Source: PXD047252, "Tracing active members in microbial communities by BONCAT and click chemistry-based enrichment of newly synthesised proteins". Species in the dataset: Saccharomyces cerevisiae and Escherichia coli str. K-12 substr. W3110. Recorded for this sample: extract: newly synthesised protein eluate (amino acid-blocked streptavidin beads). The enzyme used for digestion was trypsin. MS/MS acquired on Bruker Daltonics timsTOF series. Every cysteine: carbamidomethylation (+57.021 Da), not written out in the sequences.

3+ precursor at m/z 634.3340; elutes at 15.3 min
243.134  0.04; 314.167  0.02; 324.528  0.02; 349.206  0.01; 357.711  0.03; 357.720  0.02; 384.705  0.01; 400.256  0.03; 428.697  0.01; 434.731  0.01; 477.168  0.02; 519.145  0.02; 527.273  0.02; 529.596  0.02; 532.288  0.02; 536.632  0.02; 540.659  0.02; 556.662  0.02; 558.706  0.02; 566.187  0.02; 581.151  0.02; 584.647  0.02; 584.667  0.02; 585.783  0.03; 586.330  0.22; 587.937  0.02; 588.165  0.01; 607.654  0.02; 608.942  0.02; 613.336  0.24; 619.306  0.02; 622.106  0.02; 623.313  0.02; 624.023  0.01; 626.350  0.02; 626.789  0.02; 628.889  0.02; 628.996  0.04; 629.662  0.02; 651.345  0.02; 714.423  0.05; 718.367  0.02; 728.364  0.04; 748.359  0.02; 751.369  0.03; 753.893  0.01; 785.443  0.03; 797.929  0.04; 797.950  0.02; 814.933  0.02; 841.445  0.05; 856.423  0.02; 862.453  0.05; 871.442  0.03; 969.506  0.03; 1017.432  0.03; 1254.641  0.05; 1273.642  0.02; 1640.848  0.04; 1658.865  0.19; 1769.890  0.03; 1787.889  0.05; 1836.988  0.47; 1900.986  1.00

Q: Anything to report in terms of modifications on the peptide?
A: Reportable modification: yes; oxidation on M9.

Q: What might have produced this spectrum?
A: LEALREEQM(+15.99)AKGEKPR (almost certain)

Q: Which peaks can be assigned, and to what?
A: 586.330 y5 | 714.423 y6 | 357.720 y6 2+ | 1658.865 y14 | 1787.889 y15 | 243.134 b2 | 314.167 b3 | 841.445 b7 | 969.506 b8 | 751.369 b13 2+ | 349.206 y6-NH3 2+ | 1254.641 y11-CH4SO | 1640.848 y14-H2O | 1769.890 y15-H2O | 585.783 b10-NH3 2+ | 1900.986 precursor

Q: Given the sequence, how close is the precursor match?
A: Calc. m/z 634.3352, error -1.8 ppm.

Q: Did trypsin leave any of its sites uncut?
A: 2, on the C-terminal side of R5 and K11.